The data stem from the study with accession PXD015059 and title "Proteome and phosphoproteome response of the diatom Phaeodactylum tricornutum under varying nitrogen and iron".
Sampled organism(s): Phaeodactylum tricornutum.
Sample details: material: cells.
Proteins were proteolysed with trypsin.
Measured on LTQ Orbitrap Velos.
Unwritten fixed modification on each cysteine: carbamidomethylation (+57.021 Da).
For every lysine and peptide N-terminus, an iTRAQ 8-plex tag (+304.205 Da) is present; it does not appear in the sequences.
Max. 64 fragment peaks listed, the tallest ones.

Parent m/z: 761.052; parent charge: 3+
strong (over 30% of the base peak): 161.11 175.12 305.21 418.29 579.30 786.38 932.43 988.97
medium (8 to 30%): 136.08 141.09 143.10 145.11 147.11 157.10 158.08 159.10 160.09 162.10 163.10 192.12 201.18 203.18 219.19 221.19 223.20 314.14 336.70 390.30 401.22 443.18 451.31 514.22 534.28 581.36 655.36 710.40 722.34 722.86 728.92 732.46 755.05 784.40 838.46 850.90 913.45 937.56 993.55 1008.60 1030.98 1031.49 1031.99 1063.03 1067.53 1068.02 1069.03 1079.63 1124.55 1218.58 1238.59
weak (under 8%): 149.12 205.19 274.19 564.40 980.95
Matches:
1. LYEGAGGGDNIEEAQAARR - 0.99
PTMs: only the fixed ones
Formula: C88[13C]7H153N30[15N]O34
Calculated mass: 2280.1401 Da
Intensity explained: 37%
Backbone bonds with an ion: 9 of 18
Protein match: valine--tRNA ligase (PHATRDRAFT_21513, B7G3Y1)
Protein's organism: Phaeodactylum tricornutum
Fragment annotation: 136.08 = Imm-Y, 175.12 = y(1), 336.70 = y(6)(2+), 390.30 = a(1), 401.22 = y(7)(2+), 418.29 = b(1), 579.30 = y(10)(2+), 581.36 = b(2), 655.36 = y(6)-NH3, 710.40 = b(3), 722.34 = y(14)(2+), 755.05 = p-H2O(3+), 784.40 = y(7)-NH3, 786.38 = y(16)(2+), 838.46 = b(5), 850.90 = y(17)(2+), 913.45 = y(8)-NH3, 932.43 = y(18)(2+), 1124.55 = b(9), 1238.59 = b(10)